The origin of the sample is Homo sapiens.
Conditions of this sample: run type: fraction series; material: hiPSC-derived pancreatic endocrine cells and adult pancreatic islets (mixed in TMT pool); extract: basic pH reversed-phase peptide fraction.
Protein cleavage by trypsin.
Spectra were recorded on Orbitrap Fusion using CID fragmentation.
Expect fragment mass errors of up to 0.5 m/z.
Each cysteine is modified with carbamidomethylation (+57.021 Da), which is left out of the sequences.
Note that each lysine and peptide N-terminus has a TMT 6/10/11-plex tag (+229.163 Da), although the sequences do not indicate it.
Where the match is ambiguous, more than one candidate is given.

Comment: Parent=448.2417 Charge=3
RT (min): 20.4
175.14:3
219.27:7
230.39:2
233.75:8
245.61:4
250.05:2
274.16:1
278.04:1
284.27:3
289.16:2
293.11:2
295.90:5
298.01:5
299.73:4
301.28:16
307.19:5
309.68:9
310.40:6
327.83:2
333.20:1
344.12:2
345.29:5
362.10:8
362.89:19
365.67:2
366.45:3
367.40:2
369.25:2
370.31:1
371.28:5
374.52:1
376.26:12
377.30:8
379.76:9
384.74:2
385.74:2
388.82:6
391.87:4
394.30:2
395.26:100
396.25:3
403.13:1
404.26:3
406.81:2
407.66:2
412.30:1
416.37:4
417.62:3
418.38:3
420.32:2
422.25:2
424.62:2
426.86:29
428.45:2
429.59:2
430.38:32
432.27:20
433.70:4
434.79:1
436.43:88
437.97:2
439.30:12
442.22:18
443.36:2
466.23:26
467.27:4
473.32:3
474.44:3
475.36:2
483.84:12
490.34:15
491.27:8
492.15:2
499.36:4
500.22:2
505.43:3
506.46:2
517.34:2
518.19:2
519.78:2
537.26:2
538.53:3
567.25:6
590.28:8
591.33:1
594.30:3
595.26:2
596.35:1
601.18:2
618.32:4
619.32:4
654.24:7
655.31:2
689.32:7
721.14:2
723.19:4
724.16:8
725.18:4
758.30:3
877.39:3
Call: SLCVSTPGHR (confidence 0.99)
PTMs: only the fixed ones | Calculated monoisotopic mass: 1341.7026 Da | Error: +0.5 ppm | From protein: GPI-anchor transamidase (PIGK, Q92643) | Residues: 278-287 | Protein's organism: Homo sapiens | Precursor neutral mass: 1341.703 Da | Residues the ladder does not order: S1-C3, P7-H9
Ion assignments: 175.14 [y_1]; 233.75 [y_4^2+]; 284.27 [y_5^2+]; 289.16 [a_1]; 379.76 [b_5-18^2+]; 430.38 [b_6-18^2+ or b_2]; 439.30 [b_6^2+]; 442.22 [prec-18^3+]; 466.23 [y_4]; 467.27 [y_4 isotope]; 567.25 [y_5]; 590.28 [b_3]; 591.33 [b_3 isotope]; 654.24 [y_6]; 655.31 [y_6 isotope]; 689.32 [b_4]; 877.39 [b_6]